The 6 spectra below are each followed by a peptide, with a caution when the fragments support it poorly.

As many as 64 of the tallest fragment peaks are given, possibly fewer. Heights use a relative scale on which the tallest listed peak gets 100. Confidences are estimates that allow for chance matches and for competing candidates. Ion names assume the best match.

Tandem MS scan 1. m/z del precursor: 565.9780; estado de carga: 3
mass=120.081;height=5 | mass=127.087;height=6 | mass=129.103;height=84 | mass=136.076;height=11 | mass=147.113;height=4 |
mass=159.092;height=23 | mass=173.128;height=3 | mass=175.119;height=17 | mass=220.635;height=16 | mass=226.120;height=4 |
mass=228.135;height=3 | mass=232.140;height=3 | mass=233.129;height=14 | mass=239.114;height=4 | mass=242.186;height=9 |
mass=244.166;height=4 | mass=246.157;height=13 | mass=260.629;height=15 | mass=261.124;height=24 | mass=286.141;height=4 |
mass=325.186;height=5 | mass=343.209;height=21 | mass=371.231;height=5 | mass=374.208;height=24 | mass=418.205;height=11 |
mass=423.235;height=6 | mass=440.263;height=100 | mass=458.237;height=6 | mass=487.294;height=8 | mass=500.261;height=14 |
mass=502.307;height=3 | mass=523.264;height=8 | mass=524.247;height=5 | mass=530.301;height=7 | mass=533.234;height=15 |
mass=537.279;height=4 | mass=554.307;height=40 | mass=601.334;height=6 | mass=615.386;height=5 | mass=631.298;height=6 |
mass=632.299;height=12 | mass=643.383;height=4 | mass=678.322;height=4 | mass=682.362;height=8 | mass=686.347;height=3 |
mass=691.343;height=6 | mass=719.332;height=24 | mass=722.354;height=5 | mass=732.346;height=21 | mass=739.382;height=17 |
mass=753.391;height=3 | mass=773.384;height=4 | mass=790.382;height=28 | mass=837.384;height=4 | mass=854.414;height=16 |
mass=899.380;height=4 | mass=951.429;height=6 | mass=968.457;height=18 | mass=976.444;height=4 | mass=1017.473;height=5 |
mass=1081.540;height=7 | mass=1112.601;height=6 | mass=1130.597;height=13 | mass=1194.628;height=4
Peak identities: 175.12 (y1 +R), 246.16 (y2 +A), 343.21 (y3 +P), 440.26 (y4 +P), 220.64 (y4²⁺), 554.31 (y5 +N), 682.36 (y6 +Q), 739.38 (y7 +G), 854.41 (y8 +N[Deamidated]), 968.46 (y9 +N), 1081.54 (y10 +L), 1194.63 (y11 +L), 242.19 (b2 +IK), 502.31 (b4 +PY), 615.39 (b5 +L), 423.24 (y4-NH3), 537.28 (y5-NH3), 722.35 (y7-NH3), 837.38 (y8-NH3), 951.43 (y9-NH3), 228.14 (int LN), 233.13 (int PY-CO), 261.12 (int PY), 374.21 (int PYL), 487.29 (int PYLL), 601.33 (int PYLLN), 136.08 (imm Y)
Suggested sequence: IKPYLLNN[Deamidated]GQNPPAR
Assignment confidence: high
Bond coverage: 12 of 14
Protein: Succinate dehydrogenase iron-sulfur subunit (sdhB, A0A7H8UKA4)

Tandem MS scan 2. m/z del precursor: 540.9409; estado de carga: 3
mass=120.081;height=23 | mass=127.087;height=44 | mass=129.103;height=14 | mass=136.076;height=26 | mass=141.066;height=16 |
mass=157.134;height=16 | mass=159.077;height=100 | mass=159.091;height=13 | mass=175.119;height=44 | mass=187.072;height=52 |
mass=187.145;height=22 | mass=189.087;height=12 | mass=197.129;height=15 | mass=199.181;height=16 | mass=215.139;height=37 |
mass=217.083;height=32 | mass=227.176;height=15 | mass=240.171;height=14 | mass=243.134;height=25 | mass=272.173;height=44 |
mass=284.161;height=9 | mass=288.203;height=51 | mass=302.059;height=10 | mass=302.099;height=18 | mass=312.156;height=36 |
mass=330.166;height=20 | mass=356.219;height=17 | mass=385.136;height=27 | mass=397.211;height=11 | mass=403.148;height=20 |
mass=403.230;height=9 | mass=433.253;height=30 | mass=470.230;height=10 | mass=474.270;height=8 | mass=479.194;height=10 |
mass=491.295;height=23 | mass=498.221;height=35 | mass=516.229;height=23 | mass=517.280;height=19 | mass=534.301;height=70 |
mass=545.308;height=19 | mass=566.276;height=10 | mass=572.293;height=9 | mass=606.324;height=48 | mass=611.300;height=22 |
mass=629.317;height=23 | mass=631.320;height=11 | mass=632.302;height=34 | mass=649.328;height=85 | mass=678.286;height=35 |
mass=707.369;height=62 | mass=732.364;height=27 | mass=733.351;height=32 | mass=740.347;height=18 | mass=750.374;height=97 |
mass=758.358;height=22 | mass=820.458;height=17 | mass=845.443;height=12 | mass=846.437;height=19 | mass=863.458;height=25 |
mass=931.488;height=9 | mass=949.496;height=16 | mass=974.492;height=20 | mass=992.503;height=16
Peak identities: 175.12 (y1 +R), 433.25 (y3 +SK[Carbamyl]), 534.30 (y4 +T), 649.33 (y5 +D), 750.37 (y6 +T), 863.46 (y7 +L), 992.50 (y8 +E), 187.07 (b2 +DA), 302.10 (b3 +D), 403.15 (b4 +T), 516.23 (b5 +L), 629.32 (b6 +L), 758.36 (b7 +E), 631.32 (y5-H2O), 632.30 (y5-NH3), 732.36 (y6-H2O), 733.35 (y6-NH3), 845.44 (y7-H2O), 846.44 (y7-NH3), 974.49 (y8-H2O), 385.14 (b4-H2O), 498.22 (b5-H2O), 611.30 (b6-H2O), 740.35 (b7-H2O), 159.08 (a2), 187.15 (int TL-CO), 189.09 (int TS), 197.13 (int TL-H2O), 199.18 (int LL-CO), 215.14 (int TL), 217.08 (int DT), 227.18 (int LL), 243.13 (int LE), 312.16 (int DTL-H2O), 330.17 (int DTL), 356.22 (int LLE)
Suggested sequence: DADTLLELTDTSK[Carbamyl]R
Assignment confidence: fairly high
Bond coverage: 11 of 13
Protein: Pantothenate synthetase (panC, A0A7H8U9A4)

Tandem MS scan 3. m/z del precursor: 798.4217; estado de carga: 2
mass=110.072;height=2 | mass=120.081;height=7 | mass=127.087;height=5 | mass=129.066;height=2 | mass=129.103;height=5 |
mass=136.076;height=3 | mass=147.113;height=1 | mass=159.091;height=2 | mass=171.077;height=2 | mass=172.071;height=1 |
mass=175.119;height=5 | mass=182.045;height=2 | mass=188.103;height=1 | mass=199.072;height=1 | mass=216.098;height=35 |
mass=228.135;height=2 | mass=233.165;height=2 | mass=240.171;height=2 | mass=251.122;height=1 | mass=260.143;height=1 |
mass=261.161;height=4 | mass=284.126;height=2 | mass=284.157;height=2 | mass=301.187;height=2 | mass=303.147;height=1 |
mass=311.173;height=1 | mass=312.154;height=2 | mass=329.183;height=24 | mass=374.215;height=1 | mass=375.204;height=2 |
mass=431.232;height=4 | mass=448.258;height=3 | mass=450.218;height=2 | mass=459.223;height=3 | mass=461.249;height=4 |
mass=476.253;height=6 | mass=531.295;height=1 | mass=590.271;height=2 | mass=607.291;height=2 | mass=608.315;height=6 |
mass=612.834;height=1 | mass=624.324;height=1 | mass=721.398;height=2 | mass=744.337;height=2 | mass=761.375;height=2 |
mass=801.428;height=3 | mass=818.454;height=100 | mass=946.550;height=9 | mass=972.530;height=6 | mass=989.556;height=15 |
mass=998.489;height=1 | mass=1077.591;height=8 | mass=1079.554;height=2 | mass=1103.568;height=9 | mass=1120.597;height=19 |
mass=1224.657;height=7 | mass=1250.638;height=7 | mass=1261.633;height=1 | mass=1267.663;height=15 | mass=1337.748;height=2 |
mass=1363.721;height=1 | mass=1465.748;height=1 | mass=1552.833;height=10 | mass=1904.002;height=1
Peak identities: 175.12 (y1 +R), 374.22 (y3 +QA), 461.25 (y4 +S), 608.32 (y5 +F), 721.40 (y6 +I), 818.45 (y7 +P), 989.56 (y8 +K[Carbamyl]), 1120.60 (y9 +M), 1267.66 (y10 +F), 216.10 (b2 +TN), 329.18 (b3 +L), 476.25 (b4 +F), 607.29 (b5 +M), 801.43 (y7-NH3), 972.53 (y8-NH3), 1103.57 (y9-NH3), 1250.64 (y10-NH3), 1363.72 (y11-NH3), 199.07 (b2-NH3), 311.17 (b3-H2O), 312.15 (b3-NH3), 459.22 (b4-NH3), 590.27 (b5-NH3), 188.10 (a2), 301.19 (a3), 448.26 (a4), 228.14 (int NL), 233.17 (int LF-CO), 261.16 (int LF), 303.15 (int MK[Carbamyl]), 375.20 (int NLF), 450.22 (int FMK[Carbamyl]), 120.08 (imm F)
Suggested sequence: TNLFMK[Carbamyl]PIFSQAR
Assignment confidence: fairly high
Bond coverage: 10 of 12

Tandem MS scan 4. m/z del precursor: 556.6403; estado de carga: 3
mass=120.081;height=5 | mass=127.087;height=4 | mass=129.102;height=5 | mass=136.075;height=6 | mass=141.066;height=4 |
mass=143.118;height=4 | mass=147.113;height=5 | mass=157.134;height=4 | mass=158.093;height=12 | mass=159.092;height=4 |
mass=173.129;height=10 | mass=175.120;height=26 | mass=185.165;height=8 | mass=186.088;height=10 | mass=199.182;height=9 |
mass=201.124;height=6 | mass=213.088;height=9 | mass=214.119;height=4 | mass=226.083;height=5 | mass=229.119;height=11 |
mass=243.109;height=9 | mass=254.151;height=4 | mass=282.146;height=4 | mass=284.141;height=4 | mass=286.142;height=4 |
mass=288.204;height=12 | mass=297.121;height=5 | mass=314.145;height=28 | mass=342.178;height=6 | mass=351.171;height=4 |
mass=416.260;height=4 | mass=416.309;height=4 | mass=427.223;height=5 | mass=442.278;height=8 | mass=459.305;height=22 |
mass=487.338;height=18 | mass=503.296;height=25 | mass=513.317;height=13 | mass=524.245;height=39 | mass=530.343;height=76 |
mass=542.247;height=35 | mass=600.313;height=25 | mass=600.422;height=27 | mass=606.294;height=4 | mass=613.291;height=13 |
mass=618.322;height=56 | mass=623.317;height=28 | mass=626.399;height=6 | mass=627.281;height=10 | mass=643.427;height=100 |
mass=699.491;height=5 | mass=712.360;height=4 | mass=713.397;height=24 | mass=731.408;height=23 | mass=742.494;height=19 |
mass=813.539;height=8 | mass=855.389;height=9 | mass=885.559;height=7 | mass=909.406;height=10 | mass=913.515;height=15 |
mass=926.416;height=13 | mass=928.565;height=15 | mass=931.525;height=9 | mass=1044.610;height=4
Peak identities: 175.12 (y1 +R), 288.20 (y2 +L), 459.31 (y3 +K[Carbamyl]), 530.34 (y4 +A), 643.43 (y5 +L), 742.49 (y6 +V), 813.54 (y7 +A), 928.57 (y8 +D), 186.09 (b2 +NA), 314.15 (b3 +Q), 627.28 (b6 +PDT), 855.39 (b8 +LD), 442.28 (y3-NH3), 513.32 (y4-NH3), 626.40 (y5-NH3), 297.12 (b3-NH3), 909.41 (b9-NH3), 158.09 (a2), 201.12 (int LD-CO), 213.09 (int PD), 229.12 (int LD), 286.14 (int DAV), 427.22 (int PDTL), 542.25 (int PDTLD)
Suggested sequence: NAQPDTLDAVLAK[Carbamyl]LR
Assignment confidence: fairly high
Bond coverage: 11 of 14

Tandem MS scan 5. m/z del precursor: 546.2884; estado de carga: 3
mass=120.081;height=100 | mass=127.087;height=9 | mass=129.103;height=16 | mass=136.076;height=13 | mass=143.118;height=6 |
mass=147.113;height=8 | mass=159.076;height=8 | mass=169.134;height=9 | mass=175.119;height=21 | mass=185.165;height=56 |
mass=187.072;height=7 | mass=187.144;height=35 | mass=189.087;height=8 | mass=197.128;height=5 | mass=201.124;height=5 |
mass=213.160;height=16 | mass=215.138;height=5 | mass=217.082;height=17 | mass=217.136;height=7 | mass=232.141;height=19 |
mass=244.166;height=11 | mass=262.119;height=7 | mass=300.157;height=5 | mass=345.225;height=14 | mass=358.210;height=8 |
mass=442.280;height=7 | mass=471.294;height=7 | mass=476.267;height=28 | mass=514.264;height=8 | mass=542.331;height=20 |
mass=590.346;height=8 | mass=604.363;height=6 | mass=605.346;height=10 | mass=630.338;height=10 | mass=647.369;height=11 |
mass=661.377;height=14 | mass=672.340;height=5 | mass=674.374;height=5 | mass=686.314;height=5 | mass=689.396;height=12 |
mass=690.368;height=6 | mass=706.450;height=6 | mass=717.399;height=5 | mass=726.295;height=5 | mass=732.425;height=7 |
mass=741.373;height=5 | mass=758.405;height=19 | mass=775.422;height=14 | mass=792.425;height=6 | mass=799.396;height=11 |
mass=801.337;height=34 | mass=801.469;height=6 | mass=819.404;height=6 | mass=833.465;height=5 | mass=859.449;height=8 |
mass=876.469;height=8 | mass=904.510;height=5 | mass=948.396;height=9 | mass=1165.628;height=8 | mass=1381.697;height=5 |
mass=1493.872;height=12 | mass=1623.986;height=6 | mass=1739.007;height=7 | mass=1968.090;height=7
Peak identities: no ion series assigned
Suggested sequence: no reliable match

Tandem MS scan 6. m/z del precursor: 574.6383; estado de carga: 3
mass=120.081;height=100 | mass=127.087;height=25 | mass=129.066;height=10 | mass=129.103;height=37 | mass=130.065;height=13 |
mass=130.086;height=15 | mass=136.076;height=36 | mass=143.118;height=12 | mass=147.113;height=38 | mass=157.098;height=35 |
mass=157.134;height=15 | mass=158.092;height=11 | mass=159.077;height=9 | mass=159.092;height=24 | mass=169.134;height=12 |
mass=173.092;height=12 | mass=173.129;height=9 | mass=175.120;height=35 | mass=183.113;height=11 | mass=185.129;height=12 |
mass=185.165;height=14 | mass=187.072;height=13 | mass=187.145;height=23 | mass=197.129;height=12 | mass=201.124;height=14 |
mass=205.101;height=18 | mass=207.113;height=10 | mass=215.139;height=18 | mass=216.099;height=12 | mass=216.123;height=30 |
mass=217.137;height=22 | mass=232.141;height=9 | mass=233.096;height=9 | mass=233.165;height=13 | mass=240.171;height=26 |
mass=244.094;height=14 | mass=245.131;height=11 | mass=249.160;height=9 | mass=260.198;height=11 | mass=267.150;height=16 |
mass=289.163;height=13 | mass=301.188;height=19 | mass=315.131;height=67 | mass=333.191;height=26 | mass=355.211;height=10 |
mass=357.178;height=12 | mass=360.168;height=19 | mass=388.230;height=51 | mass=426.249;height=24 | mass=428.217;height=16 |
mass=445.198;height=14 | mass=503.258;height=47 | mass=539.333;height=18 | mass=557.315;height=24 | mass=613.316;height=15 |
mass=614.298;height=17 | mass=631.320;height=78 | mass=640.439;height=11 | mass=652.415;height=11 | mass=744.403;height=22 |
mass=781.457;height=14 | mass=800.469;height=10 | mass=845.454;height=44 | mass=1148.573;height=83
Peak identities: 175.12 (y1 +R), 232.14 (y2 +G), 289.16 (y3 +G), 388.23 (y4 +V), 503.26 (y5 +D), 744.40 (y7 +LQ), 845.45 (y8 +T), 245.13 (b2 +IM), 631.32 (b6), 158.09 (y1-NH3), 613.32 (b6-H2O), 614.30 (b6-NH3), 217.14 (a2), 357.18 (int LQD), 360.17 (int MGK[Carbamyl]), 120.08 (imm F)
Suggested sequence: IMGK[Carbamyl]ASFVTLQDVGGR
Assignment confidence: medium
Other possibilities: [Carbamyl]-IMGKASFVTLQDVGGR - very low
Localization is not certain.

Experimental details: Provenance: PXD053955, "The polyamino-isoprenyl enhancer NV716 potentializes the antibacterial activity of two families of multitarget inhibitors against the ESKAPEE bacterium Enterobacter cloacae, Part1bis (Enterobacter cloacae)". Sample: Enterobacter cloacae. Protease for the digest: trypsin. Acquired on Q Exactive Plus. Multiply charged fragments may be listed at their singly charged m/z, since the data were charge-deconvoluted.